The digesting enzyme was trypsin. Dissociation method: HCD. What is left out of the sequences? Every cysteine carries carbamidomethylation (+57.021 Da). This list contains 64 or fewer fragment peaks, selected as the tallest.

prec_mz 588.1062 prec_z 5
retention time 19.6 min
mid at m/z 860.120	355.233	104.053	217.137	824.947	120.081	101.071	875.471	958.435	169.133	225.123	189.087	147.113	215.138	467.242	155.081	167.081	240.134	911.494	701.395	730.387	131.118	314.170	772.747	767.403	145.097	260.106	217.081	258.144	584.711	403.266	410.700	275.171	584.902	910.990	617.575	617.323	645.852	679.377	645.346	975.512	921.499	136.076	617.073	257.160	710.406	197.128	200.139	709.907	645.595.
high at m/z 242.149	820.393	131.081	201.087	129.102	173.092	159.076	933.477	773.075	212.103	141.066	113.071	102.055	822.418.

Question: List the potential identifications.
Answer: GTAELMQQKEATTEQQLKELFEKQK, 0.99

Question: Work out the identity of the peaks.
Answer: 131.081 is a(2) | 129.102 is y(1)-H2O | 159.076 is b(2) | 212.103 is b(3)-H2O | 141.066 is b(2)-H2O | 102.055 is immonium E | 860.120 is y(21)(3+) | 104.053 is immonium M | 824.947 is y(13)(2+) | 120.081 is immonium F | 101.071 is immonium Q | 875.471 is y(14)(2+) | 147.113 is y(1) | 911.494 is y(15)(2+) iso1 | 701.395 is y(11)-NH3(2+) | 314.170 is internal-AEL | 258.144 is y(2)-NH3 | 403.266 is y(3) | 275.171 is y(2) | 910.990 is y(15)(2+) | 679.377 is y(5) | 975.512 is y(16)(2+) | 921.499 is y(7) | 257.160 is y(2)-H2O | 710.406 is y(11)(2+) iso1 | 709.907 is y(11)(2+)

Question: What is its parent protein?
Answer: Betaine--homocysteine S-methyltransferase 1 (BHMT, Q93088), residues 378 to 402.

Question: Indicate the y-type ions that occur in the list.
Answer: y1, y2, y3, y5, y7, y11, y13, y14, y15, y16 and y21.

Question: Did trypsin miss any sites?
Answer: The sequence shows 3: after K9, K18 and K23.

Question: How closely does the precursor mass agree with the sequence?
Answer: The calculated value is m/z 588.1065, and the resulting error is -0.5 ppm.